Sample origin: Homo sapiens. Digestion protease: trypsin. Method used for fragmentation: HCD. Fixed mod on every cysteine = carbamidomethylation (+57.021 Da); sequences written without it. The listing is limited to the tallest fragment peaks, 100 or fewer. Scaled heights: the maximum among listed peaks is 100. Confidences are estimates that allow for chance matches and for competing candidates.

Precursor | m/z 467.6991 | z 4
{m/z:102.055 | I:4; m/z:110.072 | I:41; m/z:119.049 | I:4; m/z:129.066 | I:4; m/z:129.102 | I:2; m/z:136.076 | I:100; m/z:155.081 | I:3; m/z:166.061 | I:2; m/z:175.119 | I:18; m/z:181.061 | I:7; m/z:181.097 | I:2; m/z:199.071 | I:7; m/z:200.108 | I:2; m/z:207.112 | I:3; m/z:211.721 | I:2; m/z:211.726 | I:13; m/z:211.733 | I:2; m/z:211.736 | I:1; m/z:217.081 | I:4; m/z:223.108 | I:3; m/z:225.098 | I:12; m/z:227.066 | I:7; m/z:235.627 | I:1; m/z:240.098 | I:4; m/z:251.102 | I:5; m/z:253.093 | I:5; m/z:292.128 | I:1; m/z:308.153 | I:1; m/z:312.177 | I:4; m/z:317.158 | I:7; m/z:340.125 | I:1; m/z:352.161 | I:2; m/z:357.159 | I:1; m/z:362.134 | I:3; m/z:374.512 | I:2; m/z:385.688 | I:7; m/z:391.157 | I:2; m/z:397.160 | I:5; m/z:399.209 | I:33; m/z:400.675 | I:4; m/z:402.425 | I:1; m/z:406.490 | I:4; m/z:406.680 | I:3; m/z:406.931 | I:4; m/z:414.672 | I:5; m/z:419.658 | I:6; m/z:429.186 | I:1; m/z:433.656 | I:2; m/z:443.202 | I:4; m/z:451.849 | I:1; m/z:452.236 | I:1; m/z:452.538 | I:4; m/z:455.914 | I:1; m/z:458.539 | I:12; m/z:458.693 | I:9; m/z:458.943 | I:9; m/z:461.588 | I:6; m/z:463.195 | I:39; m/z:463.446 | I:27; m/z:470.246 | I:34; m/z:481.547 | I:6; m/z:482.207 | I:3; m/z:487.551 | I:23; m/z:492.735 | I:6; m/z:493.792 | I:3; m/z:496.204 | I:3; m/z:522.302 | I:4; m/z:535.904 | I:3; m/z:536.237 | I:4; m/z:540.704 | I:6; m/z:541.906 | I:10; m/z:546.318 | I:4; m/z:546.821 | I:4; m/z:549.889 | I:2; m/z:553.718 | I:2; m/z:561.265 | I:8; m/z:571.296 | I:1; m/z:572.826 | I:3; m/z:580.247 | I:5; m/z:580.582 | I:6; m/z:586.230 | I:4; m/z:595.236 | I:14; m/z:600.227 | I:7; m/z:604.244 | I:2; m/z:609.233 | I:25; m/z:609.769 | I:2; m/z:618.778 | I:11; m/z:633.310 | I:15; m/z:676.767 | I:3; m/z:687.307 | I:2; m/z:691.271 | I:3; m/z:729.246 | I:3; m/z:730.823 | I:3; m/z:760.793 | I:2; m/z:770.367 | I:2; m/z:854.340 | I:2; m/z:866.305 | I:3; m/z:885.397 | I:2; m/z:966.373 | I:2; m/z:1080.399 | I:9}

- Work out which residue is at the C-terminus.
  Arginine [R].

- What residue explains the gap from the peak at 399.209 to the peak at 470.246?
  The gap is 71.037, which matches alanine (A), residue mass 71.037.

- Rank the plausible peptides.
  1. EDYSHDHVDHYASHR: 0.99

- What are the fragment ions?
  175.12 y1, 312.18 y2, 399.21 y3, 200.11 y3^2+, 470.25 y4, 235.63 y4^2+, 633.31 y5, 317.16 y5^2+, 770.37 y6, 385.69 y6^2+, 885.40 y7, 443.20 y7^2+, 492.74 y8^2+, 561.27 y9^2+, 374.51 y9^3+, 618.78 y10^2+, 687.31 y11^2+, 458.54 y11^3+, 730.82 y12^2+, 487.55 y12^3+, 541.91 y13^3+, 406.68 y13^4+, 580.25 y14^3+, 452.24 y4-H2O, 308.15 y5-H2O^2+, 609.77 y10-H2O^2+, 227.07 b2-H2O, 729.25 b6-H2O, 866.31 b7-H2O, 433.66 b7-H2O^2+, 1080.40 b9-H2O, 540.70 b9-H2O^2+, 609.23 b10-H2O^2+, 102.06 a1, 217.08 a2, 463.20 precursor-H2O^4+, 463.45 precursor-NH3^4+, 223.11 YS-CO internal, 225.10 SH internal, 251.10 YS internal, 253.09 HD internal, 340.13 SHD internal, 352.16 DHV internal, 110.07 Imm-H, 136.08 Imm-Y, 406.93 y13^4+ isotope, 580.58 y14^3+ isotope